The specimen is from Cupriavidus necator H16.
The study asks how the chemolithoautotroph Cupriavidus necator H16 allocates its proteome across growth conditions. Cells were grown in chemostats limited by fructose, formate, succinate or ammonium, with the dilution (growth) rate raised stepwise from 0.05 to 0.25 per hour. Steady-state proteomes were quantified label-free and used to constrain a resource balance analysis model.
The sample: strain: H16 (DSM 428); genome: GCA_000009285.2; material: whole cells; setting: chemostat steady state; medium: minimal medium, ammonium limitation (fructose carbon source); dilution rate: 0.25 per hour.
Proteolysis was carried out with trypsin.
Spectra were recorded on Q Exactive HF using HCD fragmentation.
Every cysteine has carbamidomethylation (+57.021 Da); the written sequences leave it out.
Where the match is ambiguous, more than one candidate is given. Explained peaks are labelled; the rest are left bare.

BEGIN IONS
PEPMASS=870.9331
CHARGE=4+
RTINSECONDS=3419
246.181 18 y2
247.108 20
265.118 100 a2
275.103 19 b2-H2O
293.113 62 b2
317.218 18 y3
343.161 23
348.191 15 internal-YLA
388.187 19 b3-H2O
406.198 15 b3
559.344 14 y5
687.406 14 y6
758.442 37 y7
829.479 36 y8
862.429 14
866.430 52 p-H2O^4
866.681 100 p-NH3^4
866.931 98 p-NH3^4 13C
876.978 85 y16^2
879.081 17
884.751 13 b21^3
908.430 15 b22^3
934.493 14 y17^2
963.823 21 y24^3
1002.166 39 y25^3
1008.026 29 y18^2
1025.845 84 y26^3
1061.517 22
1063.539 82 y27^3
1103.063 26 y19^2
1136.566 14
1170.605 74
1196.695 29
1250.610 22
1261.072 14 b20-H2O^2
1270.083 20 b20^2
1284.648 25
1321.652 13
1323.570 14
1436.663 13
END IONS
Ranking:
1. EYLADIDRYHW[+3.9949]FDIRPADEELAAQLEAVK [highly likely]
Monoisotopic mass: 3479.6997 Da
Explained intensity: 78%
Backbone bonds with an ion: 15 of 28
Protein: DNA-directed RNA polymerase subunit beta (rpoB, Q0K606)
Protein positions: 1006-1034
Organism: Cupriavidus necator
Measured neutral mass: 3479.703 Da